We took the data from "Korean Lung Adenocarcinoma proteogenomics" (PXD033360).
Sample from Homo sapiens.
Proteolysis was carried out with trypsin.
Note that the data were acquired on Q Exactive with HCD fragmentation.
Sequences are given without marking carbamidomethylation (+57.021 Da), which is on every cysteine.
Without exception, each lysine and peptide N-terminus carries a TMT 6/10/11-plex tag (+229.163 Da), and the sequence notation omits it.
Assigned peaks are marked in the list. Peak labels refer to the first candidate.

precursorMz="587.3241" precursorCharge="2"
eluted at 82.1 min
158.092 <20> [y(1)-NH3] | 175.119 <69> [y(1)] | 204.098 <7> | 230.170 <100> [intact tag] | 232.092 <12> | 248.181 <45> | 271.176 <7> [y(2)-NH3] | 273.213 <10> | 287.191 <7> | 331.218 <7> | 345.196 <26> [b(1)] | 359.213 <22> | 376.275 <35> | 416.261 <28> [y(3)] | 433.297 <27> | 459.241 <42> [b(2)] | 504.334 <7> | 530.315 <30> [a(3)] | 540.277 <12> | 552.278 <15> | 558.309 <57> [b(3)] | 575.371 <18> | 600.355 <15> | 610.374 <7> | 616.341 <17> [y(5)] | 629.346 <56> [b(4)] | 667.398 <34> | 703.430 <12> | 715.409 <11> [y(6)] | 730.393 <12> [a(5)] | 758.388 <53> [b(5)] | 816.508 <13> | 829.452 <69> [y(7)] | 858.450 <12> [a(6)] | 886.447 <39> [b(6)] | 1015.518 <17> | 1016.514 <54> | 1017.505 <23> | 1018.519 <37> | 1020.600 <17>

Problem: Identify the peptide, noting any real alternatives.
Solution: DNVAEQLR
Reliability: very strong
Lower-ranked matches: none
Likely co-fragmented peptide: ELQAAGK (2+), giving y(1) 376.275, y(2) 433.297, y(3) 504.334, y(4) 575.371, b(3) 600.355, y(5) 703.430, y(6) 816.508